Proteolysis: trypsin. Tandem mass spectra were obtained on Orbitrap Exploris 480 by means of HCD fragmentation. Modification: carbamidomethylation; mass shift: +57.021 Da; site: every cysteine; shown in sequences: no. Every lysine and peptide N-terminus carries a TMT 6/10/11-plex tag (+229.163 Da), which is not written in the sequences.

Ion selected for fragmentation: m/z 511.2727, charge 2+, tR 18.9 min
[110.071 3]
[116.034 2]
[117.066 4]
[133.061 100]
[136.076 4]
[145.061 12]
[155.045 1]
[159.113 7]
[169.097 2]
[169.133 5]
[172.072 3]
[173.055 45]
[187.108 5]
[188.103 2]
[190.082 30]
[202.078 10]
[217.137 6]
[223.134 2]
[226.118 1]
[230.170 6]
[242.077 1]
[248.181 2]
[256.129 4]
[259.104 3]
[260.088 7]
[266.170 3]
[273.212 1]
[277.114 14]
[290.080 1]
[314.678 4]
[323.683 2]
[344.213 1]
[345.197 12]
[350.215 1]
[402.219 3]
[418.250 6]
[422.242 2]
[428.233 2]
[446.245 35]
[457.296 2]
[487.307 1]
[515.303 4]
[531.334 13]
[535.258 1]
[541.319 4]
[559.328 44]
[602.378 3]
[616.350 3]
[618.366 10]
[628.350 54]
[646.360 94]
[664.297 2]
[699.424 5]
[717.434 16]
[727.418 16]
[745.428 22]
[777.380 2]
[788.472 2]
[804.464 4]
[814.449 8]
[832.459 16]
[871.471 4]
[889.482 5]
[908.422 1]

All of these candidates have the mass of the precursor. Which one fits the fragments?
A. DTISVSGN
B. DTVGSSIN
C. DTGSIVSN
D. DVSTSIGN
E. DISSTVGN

Answer: A, DTISVSGN. Matched b and y ions per candidate: 10 for A, 4 for B, 4 for C, 5 for D and 5 for E.

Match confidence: 99%
Marked peaks:
ion	m/z
y1 +N	133.061
y2 +G	190.082
y3 +S	277.114
b1 +D	345.197
b2 +T	446.245
b3 +I	559.328
b4 +S	646.360
b5 +V	745.428
b6 +S	832.459
b7 +G	889.482
y1-17	116.034
y2-18	172.072
y2-17	173.055
y3-18	259.104
y3-17	260.088
b2-18	428.233
b3-18	541.319
b4-18	628.350
b5-18	727.418
b6-18	814.449
b7-18	871.471
a2	418.250
a3	531.334
a4	618.366
a5	717.434
a6	804.464
internal-SG-28	117.066
internal-SG	145.061
internal-SV-28	159.113
internal-SV-18	169.097
internal-SV	187.108
whole tag	230.170